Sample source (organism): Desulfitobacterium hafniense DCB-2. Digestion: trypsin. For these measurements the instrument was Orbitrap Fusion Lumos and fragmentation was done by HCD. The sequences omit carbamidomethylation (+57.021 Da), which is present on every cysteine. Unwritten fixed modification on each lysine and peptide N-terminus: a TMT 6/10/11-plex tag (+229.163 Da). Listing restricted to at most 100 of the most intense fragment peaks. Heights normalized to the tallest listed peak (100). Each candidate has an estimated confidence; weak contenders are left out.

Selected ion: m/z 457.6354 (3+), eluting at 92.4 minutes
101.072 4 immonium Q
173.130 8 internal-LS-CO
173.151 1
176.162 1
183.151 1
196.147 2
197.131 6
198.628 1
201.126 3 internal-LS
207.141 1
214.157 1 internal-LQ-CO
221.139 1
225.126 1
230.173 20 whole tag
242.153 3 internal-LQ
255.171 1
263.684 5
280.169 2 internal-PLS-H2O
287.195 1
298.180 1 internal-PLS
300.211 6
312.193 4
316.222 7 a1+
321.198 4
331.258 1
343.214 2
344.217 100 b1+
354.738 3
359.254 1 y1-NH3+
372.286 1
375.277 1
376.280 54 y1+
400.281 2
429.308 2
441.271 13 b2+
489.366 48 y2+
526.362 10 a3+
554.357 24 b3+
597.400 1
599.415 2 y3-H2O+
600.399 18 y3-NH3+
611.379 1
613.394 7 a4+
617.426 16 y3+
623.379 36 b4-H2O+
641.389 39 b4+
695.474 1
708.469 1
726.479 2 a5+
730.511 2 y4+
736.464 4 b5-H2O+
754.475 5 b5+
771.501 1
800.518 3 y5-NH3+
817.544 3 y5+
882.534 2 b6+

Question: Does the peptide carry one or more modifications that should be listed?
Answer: Nope.

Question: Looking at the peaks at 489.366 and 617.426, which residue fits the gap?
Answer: The step is 128.060; glutamine (Q) has residue mass 128.059 and matches it.

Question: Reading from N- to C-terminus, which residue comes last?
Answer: K (lysine).

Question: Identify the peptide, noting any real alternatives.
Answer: NPLSLQLK (secure, 99%)

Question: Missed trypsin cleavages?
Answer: No missed cleavages.

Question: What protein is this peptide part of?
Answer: Binding-protein-dependent transport systems inner membrane component (Dhaf_3019, B8FZY1), residues 5 to 12.

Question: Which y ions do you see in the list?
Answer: y1, y2, y3, y4 and y5.